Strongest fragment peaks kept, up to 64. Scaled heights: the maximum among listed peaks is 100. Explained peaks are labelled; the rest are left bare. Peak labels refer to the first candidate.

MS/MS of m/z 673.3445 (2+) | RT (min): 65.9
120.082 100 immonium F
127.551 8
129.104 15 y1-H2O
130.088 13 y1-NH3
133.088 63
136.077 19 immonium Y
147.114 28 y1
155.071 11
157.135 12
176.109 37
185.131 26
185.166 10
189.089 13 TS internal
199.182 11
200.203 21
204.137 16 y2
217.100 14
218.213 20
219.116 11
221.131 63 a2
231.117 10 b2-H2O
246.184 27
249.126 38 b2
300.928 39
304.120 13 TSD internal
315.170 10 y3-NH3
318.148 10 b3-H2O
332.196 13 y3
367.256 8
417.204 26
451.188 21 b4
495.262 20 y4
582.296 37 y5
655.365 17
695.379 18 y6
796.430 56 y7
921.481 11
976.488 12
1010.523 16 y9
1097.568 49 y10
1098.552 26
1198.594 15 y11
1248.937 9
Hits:
1) FTSDVTLSYQGK (99%)
PTMs: none
Calculated mass: 1344.6561 Da
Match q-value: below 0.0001
Neutral mass: 1344.674 Da

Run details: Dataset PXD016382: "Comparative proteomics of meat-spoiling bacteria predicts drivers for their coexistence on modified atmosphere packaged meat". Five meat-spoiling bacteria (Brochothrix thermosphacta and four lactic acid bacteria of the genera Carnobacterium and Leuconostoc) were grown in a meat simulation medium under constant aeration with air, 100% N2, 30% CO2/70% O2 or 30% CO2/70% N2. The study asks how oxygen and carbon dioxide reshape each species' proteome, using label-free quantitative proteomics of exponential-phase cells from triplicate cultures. Experimental condition: material: bacterial cells; medium: meat simulation medium; time: exponential growth phase. Protein cleavage by trypsin. Instrument: Q Exactive HF-X (fragmentation by HCD).